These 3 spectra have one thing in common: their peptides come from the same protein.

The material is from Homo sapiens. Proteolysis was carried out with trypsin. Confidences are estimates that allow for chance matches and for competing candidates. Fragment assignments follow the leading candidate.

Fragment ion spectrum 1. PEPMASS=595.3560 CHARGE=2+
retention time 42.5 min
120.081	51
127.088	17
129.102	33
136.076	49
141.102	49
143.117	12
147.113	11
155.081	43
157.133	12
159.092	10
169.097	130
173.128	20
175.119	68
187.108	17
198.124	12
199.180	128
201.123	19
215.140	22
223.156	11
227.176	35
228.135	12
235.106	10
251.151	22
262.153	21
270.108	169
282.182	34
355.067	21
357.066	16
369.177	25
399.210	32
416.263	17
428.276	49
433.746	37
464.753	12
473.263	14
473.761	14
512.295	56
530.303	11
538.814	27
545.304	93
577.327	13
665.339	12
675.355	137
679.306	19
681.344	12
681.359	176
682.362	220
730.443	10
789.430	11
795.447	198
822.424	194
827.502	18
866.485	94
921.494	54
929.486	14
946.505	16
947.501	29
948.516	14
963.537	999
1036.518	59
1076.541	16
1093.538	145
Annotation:
y1	175.119
y3	416.263
y4	545.304
y5	682.362
y6	795.447
y7	866.485
y7++	433.746
y8	963.537
y9++	538.814
b2	227.176
y5-NH3	665.339
y8-NH3	946.505
y8-H2O++	473.263
y8-NH3++	473.761
y9-NH3++	530.303
a2	199.180
internal-PA-CO	141.102
internal-PA	169.097
internal-IH-CO	223.156
internal-IH	251.151
internal-LPA	282.182
Possible peptides:
1) LLPAIHEQLR 0.99

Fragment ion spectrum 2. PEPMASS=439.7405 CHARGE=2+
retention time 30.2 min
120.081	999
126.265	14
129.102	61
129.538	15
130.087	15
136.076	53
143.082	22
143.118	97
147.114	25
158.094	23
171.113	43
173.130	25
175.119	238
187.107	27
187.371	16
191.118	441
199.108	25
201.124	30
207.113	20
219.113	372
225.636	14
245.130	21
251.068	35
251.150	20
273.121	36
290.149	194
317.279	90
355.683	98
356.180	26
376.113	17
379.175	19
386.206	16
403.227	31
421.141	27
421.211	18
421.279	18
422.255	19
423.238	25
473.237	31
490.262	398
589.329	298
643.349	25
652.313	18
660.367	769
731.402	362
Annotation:
y1	175.119
y3	403.227
y4	490.262
y6	660.367
y7	731.402
b2	219.113
b3	290.149
b6	589.329
y1-NH3	158.094
y2-NH3	273.121
y3-NH3	386.206
y4-NH3	473.237
a2	191.118
internal-AA	143.082
internal-AV-CO	143.118
internal-AV	171.113
internal-SL-CO	173.130
internal-VS	187.107
internal-SL	201.124
imm F	120.081
Possible peptides:
1) FAAVSLDR 0.99

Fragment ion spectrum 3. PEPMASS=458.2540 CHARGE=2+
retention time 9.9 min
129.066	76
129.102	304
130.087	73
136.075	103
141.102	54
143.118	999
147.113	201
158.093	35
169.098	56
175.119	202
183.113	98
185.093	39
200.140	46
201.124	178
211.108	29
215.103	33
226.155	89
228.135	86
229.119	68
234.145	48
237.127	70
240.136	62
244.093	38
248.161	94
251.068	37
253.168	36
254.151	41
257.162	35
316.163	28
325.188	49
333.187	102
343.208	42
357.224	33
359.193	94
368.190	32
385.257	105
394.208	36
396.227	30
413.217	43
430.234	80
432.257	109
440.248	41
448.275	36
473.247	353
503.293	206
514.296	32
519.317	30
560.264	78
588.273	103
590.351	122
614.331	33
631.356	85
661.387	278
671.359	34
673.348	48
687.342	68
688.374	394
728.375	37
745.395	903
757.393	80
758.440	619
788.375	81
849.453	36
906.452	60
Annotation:
y1	175.119
y3	333.187
y4	432.257
y5	503.293
y6	631.356
y7	688.374
y8	745.395
b2	228.135
b4	413.217
y1-NH3	158.093
y3-NH3	316.163
y6-NH3	614.331
y8-NH3	728.375
a1	143.118
a2	200.140
a3	257.162
Possible peptides:
1) (+57.02)-LGGQAVGTR 0.85

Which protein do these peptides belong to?
Laminin subunit alpha-5 (LAMA5, O15230).